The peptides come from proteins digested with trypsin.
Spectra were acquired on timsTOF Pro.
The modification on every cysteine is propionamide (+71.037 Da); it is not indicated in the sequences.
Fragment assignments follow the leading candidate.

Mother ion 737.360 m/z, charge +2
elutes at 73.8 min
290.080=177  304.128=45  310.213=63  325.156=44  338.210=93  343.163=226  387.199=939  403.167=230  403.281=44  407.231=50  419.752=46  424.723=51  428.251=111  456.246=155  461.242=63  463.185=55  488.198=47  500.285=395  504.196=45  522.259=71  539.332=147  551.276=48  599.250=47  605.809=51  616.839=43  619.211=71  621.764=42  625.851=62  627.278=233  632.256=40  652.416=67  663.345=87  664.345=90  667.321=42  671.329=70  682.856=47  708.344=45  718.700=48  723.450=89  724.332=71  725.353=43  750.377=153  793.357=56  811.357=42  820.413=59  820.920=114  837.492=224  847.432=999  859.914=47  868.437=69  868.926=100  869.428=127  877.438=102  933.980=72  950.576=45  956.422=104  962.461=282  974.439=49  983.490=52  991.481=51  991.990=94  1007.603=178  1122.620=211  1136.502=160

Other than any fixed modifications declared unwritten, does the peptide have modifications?
Yes, specifically cyclisation to pyroglutamate on the N-terminus.

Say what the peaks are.
y3 +PDR 387.199, y4 +I 500.285, y5 +Y 663.345, y6 +S 750.377, y7 +P 847.432, y8 +D 962.461, y9 +C 1136.502, b3 +[Gln->pyro-Glu]-QLI 338.210, b5 +CD 627.278, b6 +P 724.332, b7 +S 811.357, b8 +Y 974.439, b7-H2O 793.357, b8-H2O 956.422, a3 310.213, CD internal 290.080, ICD internal 403.167, PSYI internal 461.242, DPSY internal 463.185

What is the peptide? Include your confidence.
[Gln->pyro-Glu]-QLICDPSYIPDR
Certainty: almost certain